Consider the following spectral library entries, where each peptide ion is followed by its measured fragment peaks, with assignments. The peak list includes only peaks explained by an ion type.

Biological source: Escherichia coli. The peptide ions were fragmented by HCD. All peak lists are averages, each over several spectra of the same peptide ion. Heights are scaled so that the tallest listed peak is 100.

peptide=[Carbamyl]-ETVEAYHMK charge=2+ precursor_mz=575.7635
102.055 20 Imm-E
110.072 9 Imm-H
129.102 18 y1-H2O
130.087 4 y1-NH3
136.076 3 Imm-Y
145.061 15 a1
147.113 9 y1
173.056 34 b1
256.093 21 b2-H2O
274.103 21 b2
278.153 9 y2
312.155 7 internal TVE-H2O
330.166 100 internal TVE
355.161 9 b3-H2O
372.167 7 internal AYH
380.676 5 y6-H2O^2
397.200 2 y3-H2O
415.210 17 y3
432.171 2 internal YHM
439.216 3 y7^2
501.209 8 internal EAYH
503.208 2 internal AYHM
545.258 4 a5
573.248 2 b5
578.276 11 y4
649.312 24 y5
760.344 10 y6-H2O
778.354 44 y6
877.423 14 y7
978.470 14 y8
Confidence in the match: very strong

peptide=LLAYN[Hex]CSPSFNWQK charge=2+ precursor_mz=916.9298
101.071 15 Imm-Q
120.081 49 Imm-F
129.103 25 y1-H2O
130.087 17 y1-NH3
136.076 75 Imm-Y
147.113 26 y1
159.093 16 Imm-W
199.181 100 a2
227.176 98 b2
257.162 11 y2-H2O
258.146 16 y2-NH3
275.172 12 y2
298.214 27 b3
349.153 10 internal SFN
445.214 7 y7-NH3^2
446.204 18 internal PSFN
461.252 15 y3
575.292 15 y4
632.289 9 internal PSFNW
722.366 7 y5
889.429 7 y7-NH3
906.452 26 y7
993.478 11 y8
Confidence in the match: very strong

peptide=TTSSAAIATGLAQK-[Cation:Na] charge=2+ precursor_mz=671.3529
175.107 82 a2
185.092 54 b2-H2O
203.103 49 b2
228.098 18 internal SSA-H2O
246.108 13 internal SSA
272.124 40 b3-H2O
317.148 4 internal SSAA
359.155 10 b4-H2O
501.230 8 b6-H2O
538.297 9 y5
570.307 13 y12^2
639.346 16 y6
710.381 41 y7
823.464 32 y8
877.471 17 y9-NH3
894.503 53 y9
965.538 44 y10
1052.576 45 y11
1122.578 15 y12-NH3
1139.604 100 y12
Confidence in the match: very strong

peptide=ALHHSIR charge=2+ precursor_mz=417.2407
110.071 100 Imm-H
112.087 3 Imm-R-NH3
157.109 1 y1-H2O
157.134 22 a2
158.093 6 y1-NH3
173.129 6 internal SI-CO
175.119 45 y1
185.129 2 b2
201.124 3 internal SI
207.089 1 internal HS-H2O
223.156 3 internal LH-CO
225.099 11 internal HS
247.131 5 internal HH-CO
247.646 3 y4-H2O^2
251.151 6 internal LH
256.651 19 y4^2
271.178 2 y2-NH3
275.126 13 internal HH
288.204 6 y2
304.179 10 b3-H2O
316.175 3 y5-H2O^2
320.173 2 internal HSI-H2O
322.188 13 b3
325.181 31 y5^2
338.183 3 internal HSI
358.209 3 y3-NH3
362.159 2 internal HHS
375.236 35 y3
381.724 2 y6^2
388.214 1 internal LHH
494.285 5 y4-H2O
495.269 11 y4-NH3
512.295 88 y4
631.349 1 y5-H2O
632.330 3 y5-NH3
649.355 24 y5
762.443 1 y6
Confidence in the match: very strong

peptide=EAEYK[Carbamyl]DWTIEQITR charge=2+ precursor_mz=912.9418
101.071 20 Imm-Q
102.055 10 a1
136.076 85 Imm-Y
173.092 9 a2
175.119 44 y1
183.076 15 b2-H2O
201.087 14 b2
276.168 10 y2
312.119 13 b3-H2O
330.133 23 b3
517.308 14 y4
646.354 26 y5
658.340 100 y10-NH3^2
759.437 21 y6
860.483 37 y7
1046.563 31 y8
1161.591 46 y9
1315.667 8 y10-NH3
Confidence in the match: very strong